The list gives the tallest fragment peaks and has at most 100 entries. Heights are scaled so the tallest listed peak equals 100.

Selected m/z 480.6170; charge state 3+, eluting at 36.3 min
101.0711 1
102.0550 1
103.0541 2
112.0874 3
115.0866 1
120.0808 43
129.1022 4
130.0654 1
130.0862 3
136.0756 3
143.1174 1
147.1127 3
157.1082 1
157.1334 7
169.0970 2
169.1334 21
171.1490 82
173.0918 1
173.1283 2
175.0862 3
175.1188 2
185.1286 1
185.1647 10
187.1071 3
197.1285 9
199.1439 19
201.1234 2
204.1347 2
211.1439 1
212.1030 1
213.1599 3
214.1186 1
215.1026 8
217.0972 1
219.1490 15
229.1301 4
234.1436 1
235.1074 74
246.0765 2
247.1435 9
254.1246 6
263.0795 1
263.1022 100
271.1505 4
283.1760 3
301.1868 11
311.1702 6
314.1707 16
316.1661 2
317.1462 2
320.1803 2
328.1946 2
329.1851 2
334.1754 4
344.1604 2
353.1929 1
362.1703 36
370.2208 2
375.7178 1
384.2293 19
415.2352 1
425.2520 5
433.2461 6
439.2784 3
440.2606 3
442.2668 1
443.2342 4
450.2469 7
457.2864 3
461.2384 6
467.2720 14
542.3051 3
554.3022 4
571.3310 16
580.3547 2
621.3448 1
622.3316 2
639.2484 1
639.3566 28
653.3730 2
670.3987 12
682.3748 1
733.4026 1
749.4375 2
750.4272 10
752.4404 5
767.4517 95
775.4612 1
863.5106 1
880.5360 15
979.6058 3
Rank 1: VVDFVIPVNRPGK (99%)
Formula: C67H110N18O17; Monoisotopic mass: 1438.8296 Da; Intensity explained: 85%; Neutral mass: 1438.829 Da
Peak identities: [(147.1127, "y1+"), (204.1347, "y2+"), (301.1868, "y3+"), (457.2864, "y4+"), (571.3310, "y5+"), (670.3987, "y6+"), (767.4517, "y7+"), (384.2293, "y7++"), (880.5360, "y8+"), (979.6058, "y9+"), (199.1439, "b2+"), (314.1707, "b3+"), (461.2384, "b4+"), (129.1022, "y1-H2O+"), (130.0862, "y1-NH3+"), (187.1071, "y2-NH3+"), (283.1760, "y3-H2O+"), (439.2784, "y4-H2O+"), (440.2606, "y4-NH3+"), (554.3022, "y5-NH3+"), (653.3730, "y6-NH3+"), (750.4272, "y7-NH3+"), (375.7178, "y7-NH3++"), (863.5106, "y8-NH3+"), (752.4404, "b7-H2O+"), (171.1490, "a2+"), (433.2461, "a4+"), (169.1334, "internal PV-CO"), (185.1647, "internal VI-CO"), (197.1285, "internal PV"), (211.1439, "internal IP"), (213.1599, "internal VI"), (214.1186, "internal VN"), (215.1026, "internal VD"), (219.1490, "internal FV-CO"), (235.1074, "internal DF-CO"), (247.1435, "internal FV"), (263.1022, "internal DF"), (271.1505, "internal NR"), (311.1702, "internal PVN"), (362.1703, "internal VDF"), (370.2208, "internal VNR"), (467.2720, "internal PVNR"), (621.3448, "internal PVNRPG"), (112.0874, "immonium R-NH3"), (120.0808, "immonium F")]

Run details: Digestion of the proteins employed trypsin. Precursor fragmentation: HCD.